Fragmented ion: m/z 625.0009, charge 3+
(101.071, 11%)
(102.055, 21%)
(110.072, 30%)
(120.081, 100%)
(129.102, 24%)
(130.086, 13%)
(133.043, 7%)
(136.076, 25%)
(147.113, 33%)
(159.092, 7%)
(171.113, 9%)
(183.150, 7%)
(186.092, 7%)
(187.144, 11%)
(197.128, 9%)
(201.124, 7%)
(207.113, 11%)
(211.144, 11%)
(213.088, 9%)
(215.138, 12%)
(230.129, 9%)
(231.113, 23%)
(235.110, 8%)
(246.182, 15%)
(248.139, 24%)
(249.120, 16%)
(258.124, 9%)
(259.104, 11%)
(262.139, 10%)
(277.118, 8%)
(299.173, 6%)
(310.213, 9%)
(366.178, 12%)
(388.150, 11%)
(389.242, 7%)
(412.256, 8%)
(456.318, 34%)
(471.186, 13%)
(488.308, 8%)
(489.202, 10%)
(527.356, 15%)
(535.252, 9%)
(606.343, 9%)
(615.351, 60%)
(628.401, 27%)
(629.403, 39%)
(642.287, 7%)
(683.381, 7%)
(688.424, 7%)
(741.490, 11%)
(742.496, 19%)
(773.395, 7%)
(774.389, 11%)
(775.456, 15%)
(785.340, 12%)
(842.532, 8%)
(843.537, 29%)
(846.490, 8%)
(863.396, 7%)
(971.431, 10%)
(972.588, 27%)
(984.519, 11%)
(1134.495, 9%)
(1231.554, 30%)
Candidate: IGVAAIC(cam)NGGGGASSIVIEK
P(correct): 90%
Formula: C79H137N23O27S
Calculated mass: 1871.9775 Da
Precursor mass error: +1.8 ppm
Share of listed intensity explained: 16%
Bonds covered: 8 of 19
Stretches of unproven order: I1-G2, V3-A5, I6-G12, S15-I16, I18-E19
Identified fragments:
(101.071, 11%) <?>
(102.055, 21%) <immonium E>
(110.072, 30%) <?>
(120.081, 100%) <?>
(129.102, 24%) <y1-H2O>
(130.086, 13%) <y1-NH3>
(133.043, 7%) <immonium C(cam)>
(136.076, 25%) <?>
(147.113, 33%) <y1>
(159.092, 7%) <?>
(171.113, 9%) <b2>
(183.150, 7%) <?>
(186.092, 7%) <?>
(187.144, 11%) <?>
(197.128, 9%) <?>
(201.124, 7%) <?>
(207.113, 11%) <?>
(211.144, 11%) <?>
(213.088, 9%) <?>
(215.138, 12%) <?>
(230.129, 9%) <?>
(231.113, 23%) <?>
(235.110, 8%) <?>
(246.182, 15%) <?>
(248.139, 24%) <?>
(249.120, 16%) <?>
(258.124, 9%) <?>
(259.104, 11%) <?>
(262.139, 10%) <?>
(277.118, 8%) <?>
(299.173, 6%) <?>
(310.213, 9%) <?>
(366.178, 12%) <?>
(388.150, 11%) <?>
(389.242, 7%) <y3>
(412.256, 8%) <b5>
(456.318, 34%) <?>
(471.186, 13%) <?>
(488.308, 8%) <y4>
(489.202, 10%) <?>
(527.356, 15%) <?>
(535.252, 9%) <?>
(606.343, 9%) <?>
(615.351, 60%) <?>
(628.401, 27%) <?>
(629.403, 39%) <?>
(642.287, 7%) <?>
(683.381, 7%) <?>
(688.424, 7%) <y6>
(741.490, 11%) <?>
(742.496, 19%) <?>
(773.395, 7%) <?>
(774.389, 11%) <?>
(775.456, 15%) <y7>
(785.340, 12%) <?>
(842.532, 8%) <?>
(843.537, 29%) <?>
(846.490, 8%) <y8>
(863.396, 7%) <?>
(971.431, 10%) <?>
(972.588, 27%) <?>
(984.519, 11%) <?>
(1134.495, 9%) <?>
(1231.554, 30%) <?>

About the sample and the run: Digest: trypsin. The peptide ions were fragmented by HCD.